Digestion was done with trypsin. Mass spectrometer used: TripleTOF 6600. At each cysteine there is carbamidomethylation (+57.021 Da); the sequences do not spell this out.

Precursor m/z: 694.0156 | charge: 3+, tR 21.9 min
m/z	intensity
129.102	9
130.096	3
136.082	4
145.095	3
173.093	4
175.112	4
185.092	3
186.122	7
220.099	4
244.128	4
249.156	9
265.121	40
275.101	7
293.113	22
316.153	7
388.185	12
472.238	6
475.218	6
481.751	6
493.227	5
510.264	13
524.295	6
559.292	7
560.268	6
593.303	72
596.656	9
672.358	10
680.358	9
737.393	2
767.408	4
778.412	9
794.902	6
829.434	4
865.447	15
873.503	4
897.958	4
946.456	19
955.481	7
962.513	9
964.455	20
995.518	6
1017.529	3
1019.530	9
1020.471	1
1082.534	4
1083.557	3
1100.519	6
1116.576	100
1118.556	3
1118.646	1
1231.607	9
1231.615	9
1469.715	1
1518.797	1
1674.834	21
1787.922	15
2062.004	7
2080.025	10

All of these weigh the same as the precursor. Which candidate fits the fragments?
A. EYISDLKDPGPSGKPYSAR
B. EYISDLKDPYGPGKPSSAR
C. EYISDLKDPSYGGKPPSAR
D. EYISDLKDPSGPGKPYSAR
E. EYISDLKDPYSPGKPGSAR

Answer: A

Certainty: secure
Annotation: internal PS = 185.092 | internal GK = 186.122 | internal KD = 244.128 | a2 = 265.121 | b2-H2O = 275.101 | b2 = 293.113 | b3-H2O = 388.185 | internal DLKD = 472.238 | b4-H2O = 475.218 | y9(2+) = 481.751 | b4 = 493.227 | y10(2+) = 510.264 | y5 = 593.303 | y13(2+) = 680.358 | y7 = 778.412 | y8 = 865.447 | b8-H2O = 946.456 | y9 = 962.513 | b8 = 964.455 | y10 = 1019.530 | b10-H2O = 1100.519 | y11 = 1116.576 | b10 = 1118.556 | y12 = 1231.607 | b14-H2O = 1469.715 | y16 = 1674.834 | y17 = 1787.922 | p = 2080.025